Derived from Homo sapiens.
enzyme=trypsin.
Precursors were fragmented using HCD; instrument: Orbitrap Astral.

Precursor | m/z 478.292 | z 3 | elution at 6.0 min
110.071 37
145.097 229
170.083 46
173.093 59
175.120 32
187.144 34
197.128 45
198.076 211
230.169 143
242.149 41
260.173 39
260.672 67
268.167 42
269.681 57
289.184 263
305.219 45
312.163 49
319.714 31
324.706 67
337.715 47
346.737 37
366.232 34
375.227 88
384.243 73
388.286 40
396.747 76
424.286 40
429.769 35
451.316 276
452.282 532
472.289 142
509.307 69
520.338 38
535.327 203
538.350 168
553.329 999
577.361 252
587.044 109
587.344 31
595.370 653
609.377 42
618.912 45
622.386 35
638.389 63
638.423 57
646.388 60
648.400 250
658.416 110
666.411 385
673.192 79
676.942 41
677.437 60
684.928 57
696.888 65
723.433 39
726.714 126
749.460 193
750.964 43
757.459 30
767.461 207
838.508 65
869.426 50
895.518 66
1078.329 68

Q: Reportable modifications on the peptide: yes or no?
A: Yes - a TMTpro tag on the N-terminus and a TMTpro tag on K8.

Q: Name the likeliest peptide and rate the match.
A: [TMTpro]-FTITAGSK[TMTpro]
Estimated confidence: 0.99
Not ruled out: none

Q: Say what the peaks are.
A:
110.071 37 ?
145.097 229 TA-CO internal
170.083 46 ?
173.093 59 TA internal
175.120 32 ?
187.144 34 ?
197.128 45 ?
198.076 211 ?
230.169 143 ?
242.149 41 ?
260.173 39 ?
260.672 67 y2-H2O^2
268.167 42 ?
269.681 57 y2^2
289.184 263 y3-H2O^2
305.219 45 ?
312.163 49 ?
319.714 31 ?
324.706 67 y4-H2O^2
337.715 47 ?
346.737 37 ?
366.232 34 ?
375.227 88 y5-H2O^2
384.243 73 ?
388.286 40 ?
396.747 76 ?
424.286 40 a1
429.769 35 ?
451.316 276 y1
452.282 532 b1
472.289 142 precursor-H2O^3
509.307 69 ?
520.338 38 y2-H2O
535.327 203 ?
538.350 168 y2
553.329 999 b2
577.361 252 y3-H2O
587.044 109 ?
587.344 31 ?
595.370 653 y3
609.377 42 ?
618.912 45 ?
622.386 35 ?
638.389 63 ?
638.423 57 a3
646.388 60 ?
648.400 250 b3-H2O
658.416 110 ?
666.411 385 b3
673.192 79 ?
676.942 41 ?
677.437 60 ?
684.928 57 ?
696.888 65 ?
723.433 39 ?
726.714 126 ?
749.460 193 ?
750.964 43 ?
757.459 30 ?
767.461 207 b4
838.508 65 ?
869.426 50 ?
895.518 66 b6
1078.329 68 ?

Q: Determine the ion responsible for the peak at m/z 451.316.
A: m/z 451.316, ion y1, the last residue (K), charge 1+.

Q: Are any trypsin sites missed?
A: None present.